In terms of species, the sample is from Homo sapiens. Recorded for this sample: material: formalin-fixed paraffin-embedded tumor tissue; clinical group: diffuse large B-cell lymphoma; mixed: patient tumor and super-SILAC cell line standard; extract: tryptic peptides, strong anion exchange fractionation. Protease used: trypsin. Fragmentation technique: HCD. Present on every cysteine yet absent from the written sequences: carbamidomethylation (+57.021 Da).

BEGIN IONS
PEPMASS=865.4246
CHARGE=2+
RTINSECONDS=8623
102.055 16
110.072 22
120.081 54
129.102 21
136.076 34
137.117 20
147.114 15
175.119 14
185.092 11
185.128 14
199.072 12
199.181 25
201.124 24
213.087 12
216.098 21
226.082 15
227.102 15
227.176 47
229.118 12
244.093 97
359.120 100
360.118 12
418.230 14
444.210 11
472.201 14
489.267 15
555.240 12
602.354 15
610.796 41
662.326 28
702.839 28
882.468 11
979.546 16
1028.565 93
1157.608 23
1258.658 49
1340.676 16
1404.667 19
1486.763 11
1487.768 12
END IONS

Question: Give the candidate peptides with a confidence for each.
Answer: NEDITEPQ(+0.98)SILAAAEK (0.99)

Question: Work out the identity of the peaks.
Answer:
ion	m/z
y1	147.114
y4	418.230
y5	489.267
y6	602.354
y10	1028.565
y11	1157.608
y12	1258.658
y14	1486.763
b2	244.093
b3	359.120
b4	472.201
y1-H2O	129.102
b2-H2O	226.082
b5-H2O	555.240
a2	216.098
a4	444.210
int LA	185.128
int IL-CO	199.181
int SI	201.124
int EP	227.102
int IL	227.176
int DI	229.118
imm. E	102.055
y14+i	1487.768

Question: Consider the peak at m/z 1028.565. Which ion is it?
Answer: m/z 1028.565, ion y10, the last 10 residues (PQSILAAAEK), charge 1+.